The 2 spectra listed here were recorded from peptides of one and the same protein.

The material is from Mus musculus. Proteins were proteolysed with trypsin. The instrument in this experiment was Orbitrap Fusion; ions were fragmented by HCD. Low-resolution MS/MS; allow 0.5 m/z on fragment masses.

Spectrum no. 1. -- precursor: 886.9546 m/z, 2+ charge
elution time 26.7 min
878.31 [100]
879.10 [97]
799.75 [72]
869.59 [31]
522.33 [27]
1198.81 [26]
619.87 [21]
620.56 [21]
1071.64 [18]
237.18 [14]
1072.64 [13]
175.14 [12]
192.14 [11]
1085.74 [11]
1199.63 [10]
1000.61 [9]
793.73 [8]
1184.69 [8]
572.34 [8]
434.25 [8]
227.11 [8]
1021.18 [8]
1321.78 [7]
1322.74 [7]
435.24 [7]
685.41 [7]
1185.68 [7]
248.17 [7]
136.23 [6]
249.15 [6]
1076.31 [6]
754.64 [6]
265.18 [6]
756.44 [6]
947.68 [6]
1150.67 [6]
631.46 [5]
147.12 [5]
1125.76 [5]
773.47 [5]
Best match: QHADHLALNEEIINR
Match probability: 99%
Not ruled out: none found
Fragment assignments: y1 at 175.14, b2-H2O at 248.17, b4-H2O at 434.25, b5-NH3 at 572.34, b6-NH3 at 685.41, y13 2+ at 754.64, b14 2+ at 799.75, precursor-H2O 2+ at 878.31, y8 at 1000.61, y9 at 1071.64, y9 13C at 1072.64, y10 at 1184.69, y10 13C at 1185.68, y11 at 1321.78, y11 13C at 1322.74

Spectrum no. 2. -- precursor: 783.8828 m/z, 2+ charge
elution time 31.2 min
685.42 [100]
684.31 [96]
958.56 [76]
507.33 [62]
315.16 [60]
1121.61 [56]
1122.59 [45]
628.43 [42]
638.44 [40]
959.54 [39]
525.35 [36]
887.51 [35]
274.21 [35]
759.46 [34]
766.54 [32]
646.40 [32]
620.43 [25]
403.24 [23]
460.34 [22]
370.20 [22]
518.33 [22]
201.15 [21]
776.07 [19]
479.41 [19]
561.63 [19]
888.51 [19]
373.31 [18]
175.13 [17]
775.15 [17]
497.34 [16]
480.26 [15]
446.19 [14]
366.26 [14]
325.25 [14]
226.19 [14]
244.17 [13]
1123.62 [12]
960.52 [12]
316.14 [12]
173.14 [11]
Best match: AENMYAQIKDEVR
Match probability: 99%
Not ruled out: none found
Fragment assignments: a2 at 173.14, y1 at 175.13, b2 at 201.15, y2 at 274.21, b3 at 315.16, y3 at 403.24, b4 at 446.19, y4 at 518.33, b9 2+ at 525.35, y9 2+ at 561.63, y5 at 646.40, y11 2+ at 684.31, y6 at 759.46, precursor-H2O 2+ at 775.15, y7 at 887.51, y7 13C at 888.51, y8 at 958.56, y8 13C at 959.54, y9 at 1121.61, y9 13C at 1122.59

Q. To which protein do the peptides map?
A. Microtubule-actin cross-linking factor 1, isoforms 6/7 (Macf1, Q69ZZ9).